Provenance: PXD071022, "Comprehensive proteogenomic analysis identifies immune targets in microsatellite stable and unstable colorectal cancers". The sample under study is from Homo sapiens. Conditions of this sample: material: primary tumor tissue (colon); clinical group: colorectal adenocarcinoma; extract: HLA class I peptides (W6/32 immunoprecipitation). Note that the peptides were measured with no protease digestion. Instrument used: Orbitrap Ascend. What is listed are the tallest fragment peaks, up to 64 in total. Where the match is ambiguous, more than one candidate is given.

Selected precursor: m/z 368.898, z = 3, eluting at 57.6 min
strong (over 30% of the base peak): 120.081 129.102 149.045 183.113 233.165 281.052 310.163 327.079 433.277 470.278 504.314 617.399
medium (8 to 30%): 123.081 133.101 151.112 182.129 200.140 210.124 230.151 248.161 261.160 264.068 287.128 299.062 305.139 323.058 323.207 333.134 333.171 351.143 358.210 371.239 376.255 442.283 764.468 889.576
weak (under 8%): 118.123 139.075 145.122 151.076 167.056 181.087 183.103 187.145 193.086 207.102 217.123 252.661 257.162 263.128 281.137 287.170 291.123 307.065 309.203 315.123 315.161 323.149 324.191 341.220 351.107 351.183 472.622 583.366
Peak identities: 248.161: y2 +TK, 376.255: y3 +K, 433.277: y4 +G, 504.314: y5 +A, 252.661: y5 2+, 617.399: y6 +L, 309.203: y6 2+, 764.468: y7 +F, 341.220: b3 +QVL, 129.102: y1-H2O, 230.151: y2-H2O, 210.124: b2-H2O, 323.207: b3-H2O, 324.191: b3-NH3, 470.278: b4-H2O, 583.366: b5-H2O, 200.140: a2, 257.162: int(AGK), 287.170: int(GKT), 358.210: int(AGKT), 120.081: immonium F
Ranked matches:
1) QVLFLAGKTK [0.99]
Mods: none
Elemental formula: C52H89N13O13
Cleavages seen: 6 of 9
From protein: E3 ubiquitin-protein ligase UBR2 (UBR2, Q8IWV8)
Protein positions: 1680-1689